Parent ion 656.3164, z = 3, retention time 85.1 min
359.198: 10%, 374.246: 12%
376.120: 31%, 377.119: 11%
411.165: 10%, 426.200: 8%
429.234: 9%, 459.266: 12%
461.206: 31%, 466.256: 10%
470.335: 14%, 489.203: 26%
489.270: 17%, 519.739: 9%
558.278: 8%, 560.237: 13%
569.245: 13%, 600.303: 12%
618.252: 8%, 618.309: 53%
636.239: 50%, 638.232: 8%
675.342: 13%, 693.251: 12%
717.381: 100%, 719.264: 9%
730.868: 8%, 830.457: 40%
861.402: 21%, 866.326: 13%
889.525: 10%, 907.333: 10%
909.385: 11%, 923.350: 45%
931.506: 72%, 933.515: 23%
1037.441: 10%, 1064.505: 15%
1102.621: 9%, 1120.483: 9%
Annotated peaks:
- 374.25: y3
- 489.27: y4
- 618.31: y5
- 717.38: y6
- 359.20: y6^2
- 830.46: y7
- 931.51: y8
- 466.26: y8^2
- 376.12: b3
- 489.20: b4
- 636.24: b5
- 866.33: b7
- 923.35: b8
- 600.30: y5-18
- 730.87: y13-18^2
- 719.26: b6-18
- 461.21: a4
Assignment: (+27.99)-MTDIM(+15.99)TEGITIVEDINK
Chance of being right: 85%
Modifications: formylation on the N-terminus and oxidation on M5
Error: -0.1 ppm
Share of listed intensity explained: 67%
Cleavages seen: 11 of 16

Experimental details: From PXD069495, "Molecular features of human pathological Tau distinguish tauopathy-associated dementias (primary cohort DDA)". The sample originates from Homo sapiens. Sample details: material: cerebral cortex; clinical group: chronic traumatic encephalopathy; extract: sarkosyl-insoluble fraction. Enzymatic digestion was performed using trypsin. The experiment used timsTOF Pro as its mass spectrometer.